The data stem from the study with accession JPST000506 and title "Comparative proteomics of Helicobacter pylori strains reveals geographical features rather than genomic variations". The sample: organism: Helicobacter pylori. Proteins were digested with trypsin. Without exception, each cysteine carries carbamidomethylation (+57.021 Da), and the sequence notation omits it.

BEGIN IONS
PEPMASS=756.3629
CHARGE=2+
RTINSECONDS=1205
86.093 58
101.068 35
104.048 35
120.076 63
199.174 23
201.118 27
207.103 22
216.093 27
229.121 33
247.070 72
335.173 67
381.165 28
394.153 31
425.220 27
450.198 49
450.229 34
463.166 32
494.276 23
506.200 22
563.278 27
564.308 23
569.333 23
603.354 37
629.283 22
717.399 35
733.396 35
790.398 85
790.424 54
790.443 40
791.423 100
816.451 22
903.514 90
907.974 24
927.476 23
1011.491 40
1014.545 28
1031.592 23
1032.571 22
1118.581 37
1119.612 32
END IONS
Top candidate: MDFSQLGGLLDGMK (99%)
Chemical formula: C65H106N16O21S2
Calculated monoisotopic mass: 1510.7160 Da
Error: -3.1 ppm
Intensity explained: 38%
Bond coverage: 9 of 13
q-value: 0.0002
Protein's organism: Helicobacter pylori
Observed mass: 1510.711 Da
Stretches of unproven order: M1-D2, G8-L9, G12-K14
Assignments:
101.068  Imm-Q
247.070  b2
335.173  y3
394.153  b3
450.198  y4
463.166  b4-H2O
563.278  y5
733.396  y7
790.424  y8
903.514  y9
1014.545  y10-NH3
1031.592  y10
1118.581  y11